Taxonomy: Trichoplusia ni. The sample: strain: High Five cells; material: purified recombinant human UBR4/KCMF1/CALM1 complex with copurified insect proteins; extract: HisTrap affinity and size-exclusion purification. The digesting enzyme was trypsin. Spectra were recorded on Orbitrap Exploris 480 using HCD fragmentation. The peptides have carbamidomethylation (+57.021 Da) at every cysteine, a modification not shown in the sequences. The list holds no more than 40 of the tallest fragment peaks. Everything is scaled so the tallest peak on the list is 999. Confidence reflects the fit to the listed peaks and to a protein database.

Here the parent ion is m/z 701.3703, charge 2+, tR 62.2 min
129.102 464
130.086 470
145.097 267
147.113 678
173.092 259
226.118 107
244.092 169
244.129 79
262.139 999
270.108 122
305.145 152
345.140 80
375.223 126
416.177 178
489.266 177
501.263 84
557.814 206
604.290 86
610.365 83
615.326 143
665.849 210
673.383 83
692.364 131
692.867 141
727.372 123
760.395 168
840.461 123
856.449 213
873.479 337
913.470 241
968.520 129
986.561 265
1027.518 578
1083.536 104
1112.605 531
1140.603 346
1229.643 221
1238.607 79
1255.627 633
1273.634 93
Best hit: ATDQLLRDNIDK
Confidence: 99%
Modified residues: none
Chemical formula: C58H100N18O22
Protein: Enhancer of mRNA-decapping protein 4 isoform X1 (LOC113501101, A0A7E5WB31)
Neutral mass: 1400.726 Da
Specificity: one end was not made by the enzyme
Residues whose order the peaks leave open: none
Annotation: 147.113 (y1 +K) | 262.139 (y2 +D) | 375.223 (y3 +I) | 489.266 (y4 +N) | 604.290 (y5 +D) | 760.395 (y6 +R) | 873.479 (y7 +L) | 986.561 (y8 +L) | 557.814 (y9²⁺ +Q) | 1229.643 (y10 +D) | 615.326 (y10²⁺) | 665.849 (y11²⁺ +T) | 173.092 (b2 +AT) | 416.177 (b4 +DQ) | 913.470 (b8) | 1027.518 (b9 +N) | 1140.603 (b10 +I) | 1255.627 (b11 +D) | 129.102 (y1-H2O) | 130.086 (y1-NH3) | 244.129 (y2-H2O) | 856.449 (y7-NH3) | 270.108 (b3-H2O) | 1238.607 (b11-NH3) | 145.097 (a2) | 1112.605 (a10) | 692.364 (precursor-H2O²⁺) | 244.092 (internal DQ) | 345.140 (internal TDQ) | 692.867 (precursor-H2O²⁺ iso1)